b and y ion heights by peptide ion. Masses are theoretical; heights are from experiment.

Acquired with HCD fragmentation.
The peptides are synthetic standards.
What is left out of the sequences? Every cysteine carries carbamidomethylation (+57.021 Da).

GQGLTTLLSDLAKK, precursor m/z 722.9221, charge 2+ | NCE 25
<peaks>
147.113 (43) [y1]
186.087 (29) [b2]
243.109 (50) [b3]
275.208 (14) [y2]
356.193 (29) [b4]
457.241 (14) [b5]
459.329 (14) [y4]
545.329 (14) [y10^2+]
574.356 (14) [y5]
601.871 (7) [y11^2+]
630.382 (64) [y12^2+]
661.388 (43) [y6]
671.372 (7) [b7]
774.472 (57) [y7]
784.456 (14) [b8]
887.556 (29) [y8]
986.515 (7) [b10]
988.604 (50) [y9]
1089.651 (100) [y10]
1259.757 (43) [y12]
1298.731 (7) [b13]
</peaks>

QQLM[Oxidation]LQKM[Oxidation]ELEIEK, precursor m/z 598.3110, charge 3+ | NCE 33
<peaks>
147.113 (100) [y1]
257.124 (20) [b2]
276.155 (63) [y2]
389.239 (44) [y3]
443.744 (7) [b7^2+]
454.226 (8) [y7^2+]
518.282 (93) [y4]
582.302 (13) [y9^2+]
630.328 (20) [b5]
631.366 (42) [y5]
638.844 (32) [y10^2+]
712.362 (45) [y11^2+]
759.389 (6) [b12^2+]
760.409 (68) [y6]
768.904 (56) [y12^2+]
823.910 (6) [b13^2+]
907.444 (42) [y7]
1035.539 (23) [y8]
</peaks>

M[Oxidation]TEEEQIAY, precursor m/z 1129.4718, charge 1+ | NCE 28
<peaks>
182.081 (3) [y1]
249.090 (45) [b2]
253.118 (4) [y2]
378.133 (31) [b3]
494.261 (4) [y4]
507.176 (56) [b4]
636.218 (65) [b5]
764.277 (100) [b6]
877.361 (59) [b7]
948.398 (25) [b8]
</peaks>

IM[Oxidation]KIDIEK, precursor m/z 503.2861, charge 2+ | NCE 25
<peaks>
147.113 (25) [y1]
261.127 (51) [b2]
276.155 (9) [y2]
373.226 (6) [y6^2+]
389.239 (21) [y3]
430.233 (2) [b7^2+]
446.744 (100) [y7^2+]
502.306 (6) [b4]
504.266 (13) [y4]
617.350 (32) [y5]
730.417 (5) [b6]
745.445 (88) [y6]
859.459 (10) [b7]
892.481 (14) [y7]
</peaks>

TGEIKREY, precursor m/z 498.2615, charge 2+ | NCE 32
<peaks>
159.076 (54) [b2]
182.081 (19) [y1]
288.119 (67) [b3]
354.706 (24) [y5^2+]
407.725 (16) [b7^2+]
419.227 (14) [y6^2+]
447.738 (78) [y7^2+]
467.225 (29) [y3]
595.320 (100) [y4]
708.404 (88) [y5]
837.446 (37) [y6]
894.468 (31) [y7]
</peaks>

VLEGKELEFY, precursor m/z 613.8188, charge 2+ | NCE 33
<peaks>
182.081 (100) [y1]
213.160 (78) [b2]
329.150 (65) [y2]
342.202 (8) [b3]
399.224 (3) [b4]
449.748 (2) [b8^2+]
458.192 (1) [y3]
527.319 (7) [b5]
571.276 (2) [y4]
656.361 (20) [b6]
700.319 (1) [y5]
769.445 (18) [b7]
828.414 (7) [y6]
885.435 (29) [y7]
898.488 (49) [b8]
1014.478 (54) [y8]
1045.556 (11) [b9]
1127.562 (13) [y9]
</peaks>

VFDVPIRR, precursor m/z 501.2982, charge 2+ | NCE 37
<peaks>
175.119 (42) [y1]
247.144 (12) [b2]
271.182 (37) [y4^2+]
320.716 (100) [y5^2+]
331.220 (1) [y2]
362.171 (34) [b3]
378.230 (6) [y6^2+]
444.304 (2) [y3]
451.764 (16) [y7^2+]
541.357 (32) [y4]
640.425 (9) [y5]
755.452 (10) [y6]
827.477 (4) [b7]
902.521 (5) [y7]
</peaks>

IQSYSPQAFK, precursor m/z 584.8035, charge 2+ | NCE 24
<peaks>
147.113 (2) [y1]
242.150 (44) [b2]
294.181 (2) [y2]
329.182 (6) [b3]
365.218 (2) [y3]
528.261 (8) [y9^2+]
590.330 (10) [y5]
677.362 (10) [y6]
840.425 (12) [y7]
927.457 (100) [y8]
1055.516 (3) [y9]
</peaks>